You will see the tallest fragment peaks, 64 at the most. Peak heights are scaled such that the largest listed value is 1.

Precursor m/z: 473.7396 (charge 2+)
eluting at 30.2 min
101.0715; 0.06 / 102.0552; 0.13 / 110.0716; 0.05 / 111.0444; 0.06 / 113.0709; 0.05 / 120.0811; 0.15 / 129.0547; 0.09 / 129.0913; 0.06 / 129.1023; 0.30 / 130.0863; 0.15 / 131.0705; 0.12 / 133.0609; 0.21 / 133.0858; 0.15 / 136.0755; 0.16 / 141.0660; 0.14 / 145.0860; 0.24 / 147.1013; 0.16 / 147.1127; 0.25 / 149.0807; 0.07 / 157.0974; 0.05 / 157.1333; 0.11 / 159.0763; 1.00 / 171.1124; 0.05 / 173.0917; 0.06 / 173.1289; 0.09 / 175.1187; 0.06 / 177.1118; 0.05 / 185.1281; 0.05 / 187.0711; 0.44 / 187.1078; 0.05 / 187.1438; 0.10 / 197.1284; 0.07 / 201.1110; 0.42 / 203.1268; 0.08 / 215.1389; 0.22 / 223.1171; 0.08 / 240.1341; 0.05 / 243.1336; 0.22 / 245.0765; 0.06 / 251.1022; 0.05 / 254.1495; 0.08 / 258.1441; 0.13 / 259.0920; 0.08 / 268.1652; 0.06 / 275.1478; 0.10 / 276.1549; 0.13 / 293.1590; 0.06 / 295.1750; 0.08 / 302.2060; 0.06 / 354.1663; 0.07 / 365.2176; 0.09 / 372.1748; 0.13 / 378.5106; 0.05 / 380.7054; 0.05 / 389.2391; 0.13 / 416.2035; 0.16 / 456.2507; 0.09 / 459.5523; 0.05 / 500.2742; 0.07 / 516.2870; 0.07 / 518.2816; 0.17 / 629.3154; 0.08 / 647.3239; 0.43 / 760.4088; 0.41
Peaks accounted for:
y1 +K: 147.1127
y2 +E: 276.1549
y3 +L: 389.2391
y4 +E: 518.2816
y5 +E: 647.3239
y6 +L: 760.4088
y6++: 380.7054
b2 +DA: 187.0711
y1-H2O: 129.1023
y1-NH3: 130.0863
y2-H2O: 258.1441
y4-H2O: 500.2742
y5-H2O: 629.3154
a2: 159.0763
internal-LEE-H2O: 354.1663
internal-LEE: 372.1748
imm E: 102.0552
Leading candidate: DALEELEK (prob. 0.99)
Modified residues: none; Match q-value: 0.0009; Precursor neutral mass: 945.465 Da; Residues whose order the peaks leave open: D1-A2

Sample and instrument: Digested with trypsin. MS2 spectra: HCD, acquired on Q Exactive HF.